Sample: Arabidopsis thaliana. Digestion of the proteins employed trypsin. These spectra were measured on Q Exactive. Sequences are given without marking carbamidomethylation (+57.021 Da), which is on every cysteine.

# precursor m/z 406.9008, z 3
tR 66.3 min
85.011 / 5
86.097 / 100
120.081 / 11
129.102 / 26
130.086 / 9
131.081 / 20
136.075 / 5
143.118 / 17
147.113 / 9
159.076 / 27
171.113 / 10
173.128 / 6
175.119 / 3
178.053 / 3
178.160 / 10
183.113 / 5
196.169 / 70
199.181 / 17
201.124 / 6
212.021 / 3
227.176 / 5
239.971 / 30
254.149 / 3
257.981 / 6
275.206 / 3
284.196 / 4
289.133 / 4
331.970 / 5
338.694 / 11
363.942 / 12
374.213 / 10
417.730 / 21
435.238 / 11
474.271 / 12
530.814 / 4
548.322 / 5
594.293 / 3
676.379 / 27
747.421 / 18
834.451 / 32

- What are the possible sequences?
  TGLLSAGALCKK 0.99

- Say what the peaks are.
  - 86.097: L/I immonium
- 834.451: y8
- 159.076: b2
- 676.379: y6
- 129.102: y1-H2O
- 417.730: y8 2+
- 131.081: a2
- 747.421: y7
- 199.181: internal LL-CO
- 143.118: internal GL-CO
- 474.271: y9 2+
- 338.694: y6 2+
- 435.238: y3
- 374.213: y7 2+
- 171.113: internal GL
- 147.113: y1
- 130.086: y1-NH3
- 173.128: internal LS-CO
- 201.124: internal LS
- 548.322: y4
- 183.113: internal LS-H2O
- 227.176: internal LL
- 289.133: internal CK
- 284.196: internal GLL
- 530.814: y10 2+
- 254.149: b3-H2O
- 275.206: y2